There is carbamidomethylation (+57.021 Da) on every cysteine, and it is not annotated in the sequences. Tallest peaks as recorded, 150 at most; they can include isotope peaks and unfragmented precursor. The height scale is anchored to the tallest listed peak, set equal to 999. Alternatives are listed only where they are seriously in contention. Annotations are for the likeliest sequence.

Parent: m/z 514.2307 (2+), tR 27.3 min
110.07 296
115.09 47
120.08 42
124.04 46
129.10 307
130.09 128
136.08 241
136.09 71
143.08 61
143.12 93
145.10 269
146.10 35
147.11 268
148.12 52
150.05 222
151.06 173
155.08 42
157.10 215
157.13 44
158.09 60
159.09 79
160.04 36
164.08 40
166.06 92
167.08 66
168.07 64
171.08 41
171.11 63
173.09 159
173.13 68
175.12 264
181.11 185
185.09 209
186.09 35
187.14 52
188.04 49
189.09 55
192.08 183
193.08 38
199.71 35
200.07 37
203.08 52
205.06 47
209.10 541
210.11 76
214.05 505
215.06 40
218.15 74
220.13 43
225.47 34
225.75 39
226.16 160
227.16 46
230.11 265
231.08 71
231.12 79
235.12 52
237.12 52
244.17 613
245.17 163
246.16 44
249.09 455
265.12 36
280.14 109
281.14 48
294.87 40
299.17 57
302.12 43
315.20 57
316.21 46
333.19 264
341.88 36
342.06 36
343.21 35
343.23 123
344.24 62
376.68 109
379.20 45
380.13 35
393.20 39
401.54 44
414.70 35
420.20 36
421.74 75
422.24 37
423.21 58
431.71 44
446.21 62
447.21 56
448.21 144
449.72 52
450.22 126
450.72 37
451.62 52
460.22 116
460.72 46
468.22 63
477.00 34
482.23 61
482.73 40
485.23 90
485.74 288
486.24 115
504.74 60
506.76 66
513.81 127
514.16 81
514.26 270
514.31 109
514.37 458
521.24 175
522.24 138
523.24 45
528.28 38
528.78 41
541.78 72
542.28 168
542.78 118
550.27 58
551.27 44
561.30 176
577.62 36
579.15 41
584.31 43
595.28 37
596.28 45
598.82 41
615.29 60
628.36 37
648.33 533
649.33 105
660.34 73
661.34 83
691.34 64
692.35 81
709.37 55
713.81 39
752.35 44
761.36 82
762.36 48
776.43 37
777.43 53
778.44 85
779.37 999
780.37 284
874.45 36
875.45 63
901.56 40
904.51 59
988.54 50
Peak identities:
  175.12 y1
  246.16 y2
  333.19 y3
  448.21 y4
  561.30 y5
  648.33 y6
  779.37 y7
  249.09 b2
  380.13 b3
  158.09 y1-NH3
  761.36 y7-H2O
  185.09 b2-CH4SO
  231.08 b2-H2O
  482.23 precursor-CH4SO(2+)
  482.73 precursor-CH4SO(2+) isotope
  649.33 y6 isotope
  762.36 y7-H2O isotope
  780.37 y7 isotope
Peptide matches:
- TM[+15.9949]MSIDSAR, 0.99
Mass error: -0.6 ppm
Backbone bonds with an ion: 7 of 8
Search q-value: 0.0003
Source protein: 26S proteasome regulatory subunit RPN1 (A0A0F7SQA7)
Location: 418-426
Organism: Phaffia rhodozyma

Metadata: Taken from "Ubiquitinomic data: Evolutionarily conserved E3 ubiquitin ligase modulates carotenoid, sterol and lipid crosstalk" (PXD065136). Species of origin: Phaffia rhodozyma. Recorded for this sample: strain: CBS 6938; material: cells; time: 12 h culture; extract: K-ε-GG ubiquitin remnant peptide enrichment. Digestion was done with trypsin. How were the spectra acquired? On Q Exactive HF-X, using HCD.